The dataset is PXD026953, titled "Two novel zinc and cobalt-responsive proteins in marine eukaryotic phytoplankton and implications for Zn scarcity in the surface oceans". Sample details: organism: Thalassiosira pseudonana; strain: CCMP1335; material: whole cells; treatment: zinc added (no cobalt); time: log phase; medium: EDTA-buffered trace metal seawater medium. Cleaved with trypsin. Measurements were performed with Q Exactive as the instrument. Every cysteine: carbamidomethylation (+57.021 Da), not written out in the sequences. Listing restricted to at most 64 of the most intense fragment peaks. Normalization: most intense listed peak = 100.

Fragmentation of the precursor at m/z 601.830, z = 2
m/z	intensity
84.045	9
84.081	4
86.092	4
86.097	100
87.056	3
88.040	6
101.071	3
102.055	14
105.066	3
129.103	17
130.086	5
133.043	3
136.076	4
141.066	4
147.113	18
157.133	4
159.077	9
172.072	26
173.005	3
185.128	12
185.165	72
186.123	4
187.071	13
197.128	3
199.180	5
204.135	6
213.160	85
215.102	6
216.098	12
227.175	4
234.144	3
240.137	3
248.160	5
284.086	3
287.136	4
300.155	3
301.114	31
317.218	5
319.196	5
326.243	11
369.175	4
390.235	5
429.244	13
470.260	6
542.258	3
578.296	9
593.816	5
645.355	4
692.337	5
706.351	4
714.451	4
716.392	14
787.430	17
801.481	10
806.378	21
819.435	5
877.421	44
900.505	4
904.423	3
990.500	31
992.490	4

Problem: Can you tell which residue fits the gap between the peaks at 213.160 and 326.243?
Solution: Subtraction gives 113.083, which matches the residue mass of leucine or isoleucine (L/I) (113.084).

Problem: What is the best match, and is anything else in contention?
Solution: {"VLIANNGMAATK": "99%"}

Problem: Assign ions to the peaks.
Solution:
147.113	y1
248.160	y2
319.196	y3
390.235	y4
578.296	y6
692.337	y7
806.378	y8
877.421	y9
990.500	y10
213.160	b2
326.243	b3
129.103	y1-H2O
130.086	y1-NH3
185.165	a2
157.133	IA-CO internal
185.128	IA internal
199.180	LI-CO internal
227.175	LI internal
84.081	Imm-K-NH3
86.097	Imm-L/I
87.056	Imm-N
Another precursor seems to contribute: NGELAADGNIVK (2+), giving b2 172.072, b3 301.114, y6 645.355, y7 716.392, y8 787.430